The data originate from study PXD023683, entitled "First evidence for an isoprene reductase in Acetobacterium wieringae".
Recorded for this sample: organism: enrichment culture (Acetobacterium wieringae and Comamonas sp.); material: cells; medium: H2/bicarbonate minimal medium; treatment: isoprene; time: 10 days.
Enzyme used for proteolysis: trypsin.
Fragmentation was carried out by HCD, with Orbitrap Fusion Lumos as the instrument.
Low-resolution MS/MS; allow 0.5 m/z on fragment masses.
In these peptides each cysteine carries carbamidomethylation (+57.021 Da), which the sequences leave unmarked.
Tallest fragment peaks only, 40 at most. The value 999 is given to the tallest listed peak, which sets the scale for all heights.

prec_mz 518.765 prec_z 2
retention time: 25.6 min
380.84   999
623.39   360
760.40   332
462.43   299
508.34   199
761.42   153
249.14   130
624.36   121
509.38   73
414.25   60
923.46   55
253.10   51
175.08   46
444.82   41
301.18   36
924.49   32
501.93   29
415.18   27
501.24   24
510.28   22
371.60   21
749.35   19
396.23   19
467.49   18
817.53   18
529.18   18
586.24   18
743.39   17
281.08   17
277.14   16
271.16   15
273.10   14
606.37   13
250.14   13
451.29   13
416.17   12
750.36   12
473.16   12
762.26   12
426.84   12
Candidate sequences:
- LYHDGYIR, 0.99
Mods: none
Chemical formula: C48H69N13O13
Share of listed intensity explained: 86%
Precursor neutral mass: 1035.515 Da
Identified fragments: 175.08 y1, 249.14 a2, 380.84 y6++, 414.25 b3, 451.29 y3, 462.43 y7++, 501.24 a4, 508.34 y4, 509.38 y4 isotope, 586.24 b5, 623.39 y5, 624.36 y5 isotope, 749.35 b6, 760.40 y6, 761.42 y6 isotope, 923.46 y7, 924.49 y7 isotope